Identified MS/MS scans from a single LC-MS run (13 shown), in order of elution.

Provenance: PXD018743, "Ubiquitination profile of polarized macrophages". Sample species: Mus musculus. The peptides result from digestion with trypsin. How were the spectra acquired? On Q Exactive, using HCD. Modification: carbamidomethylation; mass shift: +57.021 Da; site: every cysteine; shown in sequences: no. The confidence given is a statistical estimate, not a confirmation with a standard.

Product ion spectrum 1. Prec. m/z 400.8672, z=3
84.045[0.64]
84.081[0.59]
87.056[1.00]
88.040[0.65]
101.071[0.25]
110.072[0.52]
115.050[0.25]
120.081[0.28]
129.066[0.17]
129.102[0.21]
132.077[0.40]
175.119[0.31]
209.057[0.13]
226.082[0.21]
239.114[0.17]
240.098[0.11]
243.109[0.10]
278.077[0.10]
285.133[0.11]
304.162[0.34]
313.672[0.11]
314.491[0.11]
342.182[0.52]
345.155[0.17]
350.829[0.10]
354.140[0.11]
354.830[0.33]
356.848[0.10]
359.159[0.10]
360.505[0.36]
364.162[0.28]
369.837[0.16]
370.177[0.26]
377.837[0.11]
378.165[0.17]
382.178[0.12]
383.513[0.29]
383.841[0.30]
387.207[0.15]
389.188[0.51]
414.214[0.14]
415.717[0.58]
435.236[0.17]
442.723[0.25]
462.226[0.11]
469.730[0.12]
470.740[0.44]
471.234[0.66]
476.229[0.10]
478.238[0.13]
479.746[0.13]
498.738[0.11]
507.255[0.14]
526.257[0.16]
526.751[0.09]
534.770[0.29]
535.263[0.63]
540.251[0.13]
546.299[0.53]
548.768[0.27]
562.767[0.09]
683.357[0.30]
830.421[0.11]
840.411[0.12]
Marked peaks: 175.12 is y1 +R | 304.16 is y2 +E | 546.30 is y3 +K[GG] | 683.36 is y4 +H | 342.18 is y4(2+) | 830.42 is y5 +F | 415.72 is y5(2+) | 479.75 is y6(2+) +Q | 243.11 is b2 +NQ | 470.74 is y6-H2O(2+) | 471.23 is y6-NH3(2+) | 534.77 is y7-H2O(2+) | 535.26 is y7-NH3(2+) | 226.08 is b2-NH3 | 354.14 is b3-NH3 | 87.06 is a1 | 285.13 is int FH | 84.05 is Imm-E-H2O | 101.07 is Imm-Q | 110.07 is Imm-H | 120.08 is Imm-F
Candidate: NQQFHK[GG]ER
Chance of being right: 99%
Theoretical neutral mass: 1199.5796 Da | Share of listed intensity explained: 48% | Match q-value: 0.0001

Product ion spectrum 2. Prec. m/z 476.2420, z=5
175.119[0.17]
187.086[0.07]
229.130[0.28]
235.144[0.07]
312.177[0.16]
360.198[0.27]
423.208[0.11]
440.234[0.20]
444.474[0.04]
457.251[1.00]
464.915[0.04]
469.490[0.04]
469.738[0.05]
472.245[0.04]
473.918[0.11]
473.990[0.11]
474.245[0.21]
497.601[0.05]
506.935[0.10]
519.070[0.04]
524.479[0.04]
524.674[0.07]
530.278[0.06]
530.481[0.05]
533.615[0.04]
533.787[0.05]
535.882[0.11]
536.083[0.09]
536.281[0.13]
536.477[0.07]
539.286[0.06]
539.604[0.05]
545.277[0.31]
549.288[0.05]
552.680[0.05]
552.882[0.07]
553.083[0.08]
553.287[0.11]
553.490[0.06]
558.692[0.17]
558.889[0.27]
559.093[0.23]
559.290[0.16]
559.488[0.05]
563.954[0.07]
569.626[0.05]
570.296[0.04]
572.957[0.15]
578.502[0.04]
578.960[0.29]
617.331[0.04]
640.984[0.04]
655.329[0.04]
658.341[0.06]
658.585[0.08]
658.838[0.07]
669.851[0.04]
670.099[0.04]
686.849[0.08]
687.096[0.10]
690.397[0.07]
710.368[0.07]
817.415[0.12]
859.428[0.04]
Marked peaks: 175.12 is y1 +R | 360.20 is y3 +GQ | 457.25 is y4 +P | 229.13 is y4(2+) | 617.33 is b9(2+) | 710.37 is b11(2+) +GE | 506.94 is b12(3+) +V | 817.42 is b13(2+) +D | 545.28 is b13(3+) | 578.96 is b14(3+) +T | 640.98 is b15(3+) +W | 859.43 is b14-NH3(2+)
Candidate: RRPTQNTK[GG]HGEVDTWPGQR
Chance of being right: 90%
Theoretical neutral mass: 2376.1795 Da | Share of listed intensity explained: 38% | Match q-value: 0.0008

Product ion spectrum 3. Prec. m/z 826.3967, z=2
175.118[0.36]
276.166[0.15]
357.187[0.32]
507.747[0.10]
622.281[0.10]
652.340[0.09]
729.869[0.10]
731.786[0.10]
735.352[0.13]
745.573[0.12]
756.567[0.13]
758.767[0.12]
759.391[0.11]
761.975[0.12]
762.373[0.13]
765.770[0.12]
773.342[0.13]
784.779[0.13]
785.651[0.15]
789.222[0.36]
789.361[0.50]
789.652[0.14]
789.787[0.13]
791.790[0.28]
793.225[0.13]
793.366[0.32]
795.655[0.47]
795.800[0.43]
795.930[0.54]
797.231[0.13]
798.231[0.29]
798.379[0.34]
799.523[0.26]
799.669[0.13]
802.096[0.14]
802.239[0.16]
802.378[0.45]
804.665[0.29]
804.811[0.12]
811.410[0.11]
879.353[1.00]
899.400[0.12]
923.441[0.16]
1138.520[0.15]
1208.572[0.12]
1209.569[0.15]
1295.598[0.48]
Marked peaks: 175.12 is y1 +R | 276.17 is y2 +T | 622.28 is y6 | 923.44 is y9 +TSL | 1208.57 is y12 +ADV | 1295.60 is y13 +S | 357.19 is b2 +NK[GG] | 1209.57 is y12 iso1
Candidate: NK[GG]SADVTSLSGSDTR
Chance of being right: 99%
Theoretical neutral mass: 1650.7809 Da | Share of listed intensity explained: 17% | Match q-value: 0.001

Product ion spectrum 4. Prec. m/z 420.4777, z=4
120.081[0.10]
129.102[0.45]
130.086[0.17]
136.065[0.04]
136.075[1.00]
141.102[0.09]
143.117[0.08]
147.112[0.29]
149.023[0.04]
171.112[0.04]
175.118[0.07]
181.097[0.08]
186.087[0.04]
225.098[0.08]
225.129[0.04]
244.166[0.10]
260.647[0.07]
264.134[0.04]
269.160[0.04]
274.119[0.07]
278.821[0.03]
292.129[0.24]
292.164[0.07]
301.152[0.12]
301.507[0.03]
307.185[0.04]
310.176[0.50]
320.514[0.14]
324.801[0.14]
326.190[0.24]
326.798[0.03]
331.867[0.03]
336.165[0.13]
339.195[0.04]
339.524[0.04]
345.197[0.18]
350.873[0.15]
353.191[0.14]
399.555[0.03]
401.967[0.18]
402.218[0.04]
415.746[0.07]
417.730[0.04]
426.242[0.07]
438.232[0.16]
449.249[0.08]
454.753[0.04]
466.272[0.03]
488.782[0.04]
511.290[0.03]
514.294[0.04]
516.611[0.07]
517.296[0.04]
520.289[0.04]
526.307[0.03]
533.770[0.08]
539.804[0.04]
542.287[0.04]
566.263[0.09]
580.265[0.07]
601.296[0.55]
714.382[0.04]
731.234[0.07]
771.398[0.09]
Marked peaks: 147.11 is y1 +K | 310.18 is y2 +Y | 438.23 is y3 +Q | 601.30 is y4 +Y | 301.15 is y4(2+) | 714.38 is y5 +L | 771.40 is y6 +G | 353.19 is b3 +KSH | 466.27 is b4 +L | 269.16 is b5(2+) +A | 454.75 is b7(2+) +K[GG]E | 539.80 is b9(2+) +GL | 129.10 is y1-H2O | 130.09 is y1-NH3 | 292.16 is y2-H2O | 336.17 is b3-NH3 | 449.25 is b4-NH3 | 225.13 is b4-NH3(2+) | 520.29 is b5-NH3 | 260.65 is b5-NH3(2+) | 143.12 is int GL-CO | 171.11 is int GL | 225.10 is int SH | 264.13 is int YQ-CO | 292.13 is int YQ | 136.08 is Imm-Y
Candidate: KSHLAK[GG]EGLYQYK
Chance of being right: 99%
Theoretical neutral mass: 1677.8839 Da | Share of listed intensity explained: 62% | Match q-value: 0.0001

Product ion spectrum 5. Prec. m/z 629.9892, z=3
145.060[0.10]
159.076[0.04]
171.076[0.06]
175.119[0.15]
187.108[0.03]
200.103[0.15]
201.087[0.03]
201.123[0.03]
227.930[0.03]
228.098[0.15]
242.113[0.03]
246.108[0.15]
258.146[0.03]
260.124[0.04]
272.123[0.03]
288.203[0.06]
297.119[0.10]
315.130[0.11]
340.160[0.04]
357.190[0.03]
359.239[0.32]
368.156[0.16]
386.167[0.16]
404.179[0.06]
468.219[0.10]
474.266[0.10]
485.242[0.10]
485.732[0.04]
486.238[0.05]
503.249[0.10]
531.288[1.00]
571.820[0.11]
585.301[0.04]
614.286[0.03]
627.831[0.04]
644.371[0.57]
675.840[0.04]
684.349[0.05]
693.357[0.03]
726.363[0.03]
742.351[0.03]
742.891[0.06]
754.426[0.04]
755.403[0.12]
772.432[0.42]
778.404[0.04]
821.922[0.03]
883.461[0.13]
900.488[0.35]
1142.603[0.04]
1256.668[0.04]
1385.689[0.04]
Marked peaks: 175.12 is y1 +R | 288.20 is y2 +I | 359.24 is y3 +A | 474.27 is y4 +D | 531.29 is y5 +G | 644.37 is y6 +I | 772.43 is y7 +Q | 900.49 is y8 +Q | 571.82 is y9(2+) +K[GG] | 1256.67 is y10 +N | 693.36 is y11(2+) +E | 742.89 is y12(2+) +V | 778.40 is y13(2+) +A | 821.92 is y14(2+) +S | 145.06 is b2 +SG | 246.11 is b3 +T | 404.18 is b5 +SA | 503.25 is b6 +V | 754.43 is y7-H2O | 755.40 is y7-NH3 | 883.46 is y8-NH3 | 684.35 is y11-H2O(2+) | 228.10 is b3-H2O | 315.13 is b4-H2O | 386.17 is b5-H2O | 485.73 is b9-H2O(2+) | 159.08 is int GT | 242.11 is int TSA-H2O | 258.15 is int SAV | 260.12 is int TSA | 357.19 is int NK[GG] | 485.24 is int NK[GG]Q | 585.30 is int VENK[GG] | 614.29 is int ENK[GG]Q
Candidate: SGTSAVENK[GG]QQIGDAIR
Chance of being right: 99%
Theoretical neutral mass: 1886.9446 Da | Share of listed intensity explained: 83% | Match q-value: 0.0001

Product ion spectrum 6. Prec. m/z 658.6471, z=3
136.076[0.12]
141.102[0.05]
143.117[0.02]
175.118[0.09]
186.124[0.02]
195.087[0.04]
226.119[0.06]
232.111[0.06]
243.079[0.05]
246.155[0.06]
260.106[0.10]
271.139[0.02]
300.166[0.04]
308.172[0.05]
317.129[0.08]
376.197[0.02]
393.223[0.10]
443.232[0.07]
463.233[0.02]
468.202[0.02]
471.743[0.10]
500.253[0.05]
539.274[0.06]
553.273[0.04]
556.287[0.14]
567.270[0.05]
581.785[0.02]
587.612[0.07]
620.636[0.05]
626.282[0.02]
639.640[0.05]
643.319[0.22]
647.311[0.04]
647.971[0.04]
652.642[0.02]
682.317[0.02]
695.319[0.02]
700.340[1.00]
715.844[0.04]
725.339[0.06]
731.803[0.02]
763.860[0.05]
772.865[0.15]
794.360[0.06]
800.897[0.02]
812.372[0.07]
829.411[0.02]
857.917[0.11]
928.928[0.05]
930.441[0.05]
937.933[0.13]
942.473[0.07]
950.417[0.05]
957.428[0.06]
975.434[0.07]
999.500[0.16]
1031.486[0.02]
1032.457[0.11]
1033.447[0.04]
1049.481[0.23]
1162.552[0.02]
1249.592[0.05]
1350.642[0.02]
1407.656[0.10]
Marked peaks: 175.12 is y1 +R | 246.16 is y2 +A | 393.22 is y3 +F | 556.29 is y4 +Y | 643.32 is y5 +S | 700.34 is y6 +G | 942.47 is y7 +K[GG] | 471.74 is y7(2+) | 999.50 is y8 +G | 500.25 is y8(2+) | 1162.55 is y9 +Y | 581.79 is y9(2+) | 1249.59 is y10 +S | 1350.64 is y11 +T | 1407.66 is y12 +G | 772.87 is y13(2+) +H | 829.41 is y14(2+) +L | 553.27 is y14(3+) | 857.92 is y15(2+) +G | 937.93 is y16(2+) +C | 260.11 is b2 +VC | 317.13 is b3 +G | 567.27 is b5 +LH | 725.34 is b7 +GT | 812.37 is b8 +S | 975.43 is b9 +Y | 1032.46 is b10 +G | 376.20 is y3-NH3 | 463.23 is y7-NH3(2+) | 763.86 is y13-H2O(2+) | 928.93 is y16-H2O(2+) | 794.36 is b8-H2O | 957.43 is b9-H2O | 232.11 is a2 | 539.27 is a5 | 652.64 is prec-H2O(3+) | 195.09 is int HG | 300.17 is int GK[GG] | 308.17 is int GLH | 468.20 is int CGLH | 136.08 is Imm-Y
Candidate: VCGLHGTSYGK[GG]GSYFAR
Chance of being right: 99%
Theoretical neutral mass: 1972.9214 Da | Share of listed intensity explained: 78% | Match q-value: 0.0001

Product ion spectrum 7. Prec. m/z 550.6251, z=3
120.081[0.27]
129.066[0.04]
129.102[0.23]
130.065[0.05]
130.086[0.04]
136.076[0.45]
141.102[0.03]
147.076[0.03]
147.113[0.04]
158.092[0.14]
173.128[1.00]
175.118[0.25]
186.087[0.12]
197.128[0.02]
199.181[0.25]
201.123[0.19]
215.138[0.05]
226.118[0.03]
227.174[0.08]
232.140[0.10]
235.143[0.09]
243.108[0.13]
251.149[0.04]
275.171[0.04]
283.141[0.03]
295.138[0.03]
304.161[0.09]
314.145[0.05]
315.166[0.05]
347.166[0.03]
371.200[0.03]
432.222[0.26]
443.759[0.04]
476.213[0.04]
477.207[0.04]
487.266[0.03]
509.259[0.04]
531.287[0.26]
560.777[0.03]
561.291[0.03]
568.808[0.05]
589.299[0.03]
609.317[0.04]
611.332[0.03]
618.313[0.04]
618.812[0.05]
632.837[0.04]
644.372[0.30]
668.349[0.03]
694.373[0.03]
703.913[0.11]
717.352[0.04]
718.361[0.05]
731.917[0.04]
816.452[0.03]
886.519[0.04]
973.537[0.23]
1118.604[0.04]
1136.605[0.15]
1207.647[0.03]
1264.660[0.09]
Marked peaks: 175.12 is y1 +R | 304.16 is y2 +E | 432.22 is y3 +Q | 531.29 is y4 +V | 644.37 is y5 +L | 886.52 is y6 +K[GG] | 443.76 is y6(2+) | 973.54 is y7 +S | 1136.61 is y8 +Y | 568.81 is y8(2+) | 1207.65 is y9 +A | 1264.66 is y10 +G | 632.84 is y10(2+) | 668.35 is y11(2+) +A | 201.12 is b2 +SL | 315.17 is b3 +N | 158.09 is y1-NH3 | 1118.60 is y8-H2O | 173.13 is a2 | 129.07 is int AG | 186.09 is int NA | 243.11 is int NAG | 314.15 is int NAGA | 136.08 is Imm-Y
Candidate: SLNAGAYSK[GG]LVQER
Chance of being right: 99%
Theoretical neutral mass: 1648.8533 Da | Share of listed intensity explained: 65% | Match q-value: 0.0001

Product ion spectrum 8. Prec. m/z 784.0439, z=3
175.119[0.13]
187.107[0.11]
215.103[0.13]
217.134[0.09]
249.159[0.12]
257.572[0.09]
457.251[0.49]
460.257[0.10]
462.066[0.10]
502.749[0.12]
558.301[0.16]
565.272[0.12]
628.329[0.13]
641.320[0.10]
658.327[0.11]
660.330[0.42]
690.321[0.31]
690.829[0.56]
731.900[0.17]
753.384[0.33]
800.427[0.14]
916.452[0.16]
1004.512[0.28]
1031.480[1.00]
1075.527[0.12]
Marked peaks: 175.12 is y1 +R | 457.25 is y4 +PGQ | 558.30 is y5 +T | 800.43 is y6 +K[GG] | 502.75 is y8(2+) +GM[Oxidation] | 1075.53 is y9 +A | 660.33 is y11(2+) +PF | 753.38 is b7 | 916.45 is b8 +Y | 1031.48 is b9 +D | 628.33 is y11-CH4SO(2+)
Candidate: DRPPSSIYDPFAGM[Oxidation]K[GG]TPGQR
Chance of being right: 90%
Theoretical neutral mass: 2349.1172 Da | Share of listed intensity explained: 57% | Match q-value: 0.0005

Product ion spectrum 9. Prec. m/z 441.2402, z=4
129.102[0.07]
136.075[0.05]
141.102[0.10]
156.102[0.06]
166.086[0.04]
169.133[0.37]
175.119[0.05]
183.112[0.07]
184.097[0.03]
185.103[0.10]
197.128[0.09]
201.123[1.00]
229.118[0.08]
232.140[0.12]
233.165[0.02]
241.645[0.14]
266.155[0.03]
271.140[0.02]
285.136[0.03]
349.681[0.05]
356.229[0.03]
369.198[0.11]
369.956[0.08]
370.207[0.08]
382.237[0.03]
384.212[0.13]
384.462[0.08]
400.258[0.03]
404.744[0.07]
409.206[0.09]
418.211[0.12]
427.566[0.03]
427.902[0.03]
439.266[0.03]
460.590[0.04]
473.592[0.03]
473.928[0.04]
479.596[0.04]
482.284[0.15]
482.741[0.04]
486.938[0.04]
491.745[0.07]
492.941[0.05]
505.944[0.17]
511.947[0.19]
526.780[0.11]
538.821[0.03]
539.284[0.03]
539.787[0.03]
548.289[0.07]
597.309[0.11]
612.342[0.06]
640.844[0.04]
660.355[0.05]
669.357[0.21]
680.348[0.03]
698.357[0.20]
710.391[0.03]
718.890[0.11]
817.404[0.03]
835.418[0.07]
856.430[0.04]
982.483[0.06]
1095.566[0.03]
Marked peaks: 175.12 is y1 +R | 232.14 is y2 +G | 369.20 is y3 +H | 185.10 is y3(2+) | 482.28 is y4 +I | 241.65 is y4(2+) | 597.31 is y5 +D | 698.36 is y6 +T | 349.68 is y6(2+) | 835.42 is y7 +H | 418.21 is y7(2+) | 982.48 is y8 +F | 491.75 is y8(2+) | 1095.57 is y9 +L | 548.29 is y9(2+) | 669.36 is y10(2+) +K[GG] | 718.89 is y11(2+) +V | 479.60 is y11(3+) | 511.95 is y12(3+) +P | 384.21 is y12(4+) | 229.12 is b2 +DL | 680.35 is y6-H2O | 817.40 is y7-H2O | 409.21 is y7-H2O(2+) | 482.74 is y8-H2O(2+) | 539.28 is y9-H2O(2+) | 660.36 is y10-H2O(2+) | 201.12 is a2 | 169.13 is int PV-CO | 197.13 is int PV | 285.14 is int FH | 356.23 is int K[GG]L | 439.27 is int PVK[GG] | 384.46 is y12(4+) iso1 | 539.79 is y9-H2O(2+) iso1
Candidate: DLPVK[GG]LFHTDIHGR
Chance of being right: 99%
Theoretical neutral mass: 1760.9322 Da | Share of listed intensity explained: 73% | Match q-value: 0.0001

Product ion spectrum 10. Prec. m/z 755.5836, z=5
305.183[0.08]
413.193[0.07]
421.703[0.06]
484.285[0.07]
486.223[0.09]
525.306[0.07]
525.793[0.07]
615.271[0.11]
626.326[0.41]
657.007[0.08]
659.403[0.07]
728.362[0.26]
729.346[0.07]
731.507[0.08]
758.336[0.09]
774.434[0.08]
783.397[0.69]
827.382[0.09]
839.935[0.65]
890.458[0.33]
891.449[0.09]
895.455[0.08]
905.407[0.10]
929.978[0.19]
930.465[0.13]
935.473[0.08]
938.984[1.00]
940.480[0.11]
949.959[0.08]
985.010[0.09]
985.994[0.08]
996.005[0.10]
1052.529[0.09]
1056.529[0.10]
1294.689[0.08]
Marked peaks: 305.18 is y3 +SAK | 659.40 is y6 +LLQ | 774.43 is y7 +D | 525.31 is y9(2+) +FK | 783.40 is y14(2+) | 839.94 is y15(2+) +L | 890.46 is y16(2+) +T | 938.98 is y17(2+) +P | 626.33 is y17(3+) | 996.01 is y18(2+) +N | 486.22 is b4 | 615.27 is b5 +E | 728.36 is b6 +I | 421.70 is b7(2+) +N | 929.98 is y17-H2O(2+) | 930.47 is y17-NH3(2+) | 413.19 is b7-NH3(2+) | 827.38 is b13-NH3(2+) | 484.29 is int LK[GG]Q
Candidate: NQKDEINETDLK[GG]QINPTLGSQEDFKDLLQSAK
Chance of being right: 90%
Theoretical neutral mass: 3772.8755 Da | Share of listed intensity explained: 77% | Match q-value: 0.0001

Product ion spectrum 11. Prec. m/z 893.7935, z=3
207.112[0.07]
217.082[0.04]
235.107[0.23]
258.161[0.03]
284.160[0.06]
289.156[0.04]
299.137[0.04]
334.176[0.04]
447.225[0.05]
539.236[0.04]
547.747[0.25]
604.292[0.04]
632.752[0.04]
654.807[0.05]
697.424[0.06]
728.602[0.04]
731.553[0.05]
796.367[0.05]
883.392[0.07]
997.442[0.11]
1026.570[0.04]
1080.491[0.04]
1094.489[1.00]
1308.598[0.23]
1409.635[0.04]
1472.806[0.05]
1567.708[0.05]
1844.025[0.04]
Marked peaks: 796.37 is y7 | 883.39 is y8 +S | 997.44 is y9 +N | 1094.49 is y10 +P | 547.75 is y10(2+) | 604.29 is y11(2+) +I | 284.16 is b3 +SPV | 447.23 is b4 +Y | 1472.81 is b12 | 539.24 is y10-NH3(2+) | 217.08 is int SE | 299.14 is int PNS
Candidate: SPVYLK[GG]DLLLSEIPNSTSSVCSR
Chance of being right: 90%
Theoretical neutral mass: 2678.3585 Da | Share of listed intensity explained: 62% | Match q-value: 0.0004

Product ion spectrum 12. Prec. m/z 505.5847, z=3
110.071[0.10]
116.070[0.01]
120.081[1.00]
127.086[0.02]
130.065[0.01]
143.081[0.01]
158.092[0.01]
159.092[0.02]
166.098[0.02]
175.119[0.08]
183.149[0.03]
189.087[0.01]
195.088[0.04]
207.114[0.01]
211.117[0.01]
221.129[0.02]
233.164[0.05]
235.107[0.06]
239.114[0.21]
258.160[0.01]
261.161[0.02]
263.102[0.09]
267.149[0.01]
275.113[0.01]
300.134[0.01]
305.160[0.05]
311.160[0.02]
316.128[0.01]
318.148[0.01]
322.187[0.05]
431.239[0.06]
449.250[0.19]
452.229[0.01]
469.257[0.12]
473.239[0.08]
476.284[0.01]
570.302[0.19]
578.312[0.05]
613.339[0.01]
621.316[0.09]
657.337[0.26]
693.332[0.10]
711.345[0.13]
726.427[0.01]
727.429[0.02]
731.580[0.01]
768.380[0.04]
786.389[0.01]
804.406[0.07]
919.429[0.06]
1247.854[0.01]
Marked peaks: 175.12 is y1 +R | 322.19 is y2 +F | 469.26 is y3 +F | 570.30 is y4 +T | 657.34 is y5 +S | 804.41 is y6 +F | 919.43 is y7 +D | 239.11 is b2 +HT | 449.25 is b4 +PI | 711.35 is b6 +FD | 158.09 is y1-NH3 | 305.16 is y2-NH3 | 452.23 is y3-NH3 | 786.39 is y6-H2O | 431.24 is b4-H2O | 578.31 is b5-H2O | 693.33 is b6-H2O | 211.12 is a2 | 189.09 is int ST | 207.11 is int FS-CO | 233.16 is int IF-CO | 235.11 is int FS | 261.16 is int IF | 263.10 is int FD | 473.24 is int PIFD | 110.07 is Imm-H | 120.08 is Imm-F
Candidate: HTPIFDFSTFFR
Chance of being right: 99%
Theoretical neutral mass: 1513.7354 Da | Share of listed intensity explained: 86% | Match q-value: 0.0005

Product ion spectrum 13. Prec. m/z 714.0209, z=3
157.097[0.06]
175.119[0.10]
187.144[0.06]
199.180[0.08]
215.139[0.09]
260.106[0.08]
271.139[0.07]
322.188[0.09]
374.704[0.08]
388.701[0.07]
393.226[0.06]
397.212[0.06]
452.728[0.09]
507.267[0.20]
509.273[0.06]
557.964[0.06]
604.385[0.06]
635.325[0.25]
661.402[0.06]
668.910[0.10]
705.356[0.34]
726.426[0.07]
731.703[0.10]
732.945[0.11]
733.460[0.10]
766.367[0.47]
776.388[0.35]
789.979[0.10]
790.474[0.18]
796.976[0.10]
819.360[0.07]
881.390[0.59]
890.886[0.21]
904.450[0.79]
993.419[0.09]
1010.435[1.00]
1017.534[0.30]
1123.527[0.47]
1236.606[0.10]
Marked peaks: 175.12 is y1 +R | 322.19 is y2 +F | 393.23 is y3 +A | 507.27 is y4 +N | 635.33 is y5 +Q | 766.37 is y6 +M | 881.39 is y7 +D | 1010.44 is y8 +E | 1123.53 is y9 +L | 1236.61 is y10 +L | 705.36 is b5 | 776.39 is b6 +A | 388.70 is b6(2+) | 904.45 is b7 +Q | 452.73 is b7(2+) | 1017.53 is b8 +L | 509.27 is b8(2+) | 993.42 is y8-NH3 | 260.11 is int MQ
Candidate: IK[GG]ADYAQLLEDMQNAFR
Chance of being right: 99%
Theoretical neutral mass: 2139.0419 Da | Share of listed intensity explained: 75% | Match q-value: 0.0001